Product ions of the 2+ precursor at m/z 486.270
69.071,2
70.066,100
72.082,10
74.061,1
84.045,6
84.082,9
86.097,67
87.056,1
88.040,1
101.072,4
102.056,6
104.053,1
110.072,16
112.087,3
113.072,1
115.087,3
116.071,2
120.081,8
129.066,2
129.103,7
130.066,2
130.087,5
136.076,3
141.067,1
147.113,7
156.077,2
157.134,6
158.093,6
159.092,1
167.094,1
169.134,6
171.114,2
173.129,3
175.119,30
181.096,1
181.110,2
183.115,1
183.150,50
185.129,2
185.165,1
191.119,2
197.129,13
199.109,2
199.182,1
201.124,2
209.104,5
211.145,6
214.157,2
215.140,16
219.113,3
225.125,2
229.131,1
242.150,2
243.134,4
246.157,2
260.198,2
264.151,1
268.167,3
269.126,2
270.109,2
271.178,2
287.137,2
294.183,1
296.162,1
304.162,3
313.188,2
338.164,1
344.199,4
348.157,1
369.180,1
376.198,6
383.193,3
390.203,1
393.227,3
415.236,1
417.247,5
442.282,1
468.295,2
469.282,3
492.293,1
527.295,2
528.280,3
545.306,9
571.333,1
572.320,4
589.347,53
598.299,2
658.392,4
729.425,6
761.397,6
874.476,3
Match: PIGDPVFAR (almost certain)
Mods: none
Formula: C45H70N12O12
Bonds covered: 8 of 8
Taxon: Homo sapiens
Annotation: y1 175.12, y2 246.16, y3 393.23, y4 492.29, y5 589.35, y7 761.40, y8 874.48, b2 211.15, b3 268.17, b4 383.19, y1-NH3 158.09, y2-NH3 229.13, y3-NH3 376.20, y5-NH3 572.32, a2 183.15, internal-PV-CO 169.13, internal-IG 171.11, internal-FA-CO 191.12, internal-PV 197.13, internal-FA 219.11, internal-GDP 270.11, internal-PVF 344.20, internal-GDPV 369.18, internal-PVFA 415.24, immonium P 70.07, immonium V 72.08, immonium L/I 86.10, immonium D 88.04, immonium R-NH3 112.09, immonium F 120.08

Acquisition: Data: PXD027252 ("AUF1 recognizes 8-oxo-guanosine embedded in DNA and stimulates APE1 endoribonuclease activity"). Biological source: Homo sapiens. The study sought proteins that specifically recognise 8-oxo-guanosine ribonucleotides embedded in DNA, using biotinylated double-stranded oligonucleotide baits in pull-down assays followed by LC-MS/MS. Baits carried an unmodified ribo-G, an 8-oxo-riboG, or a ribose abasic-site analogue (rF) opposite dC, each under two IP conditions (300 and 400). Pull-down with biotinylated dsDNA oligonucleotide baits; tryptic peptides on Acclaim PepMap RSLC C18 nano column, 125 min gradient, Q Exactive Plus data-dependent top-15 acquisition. Digestion enzyme: trypsin. The spectra were recorded with HCD fragmentation.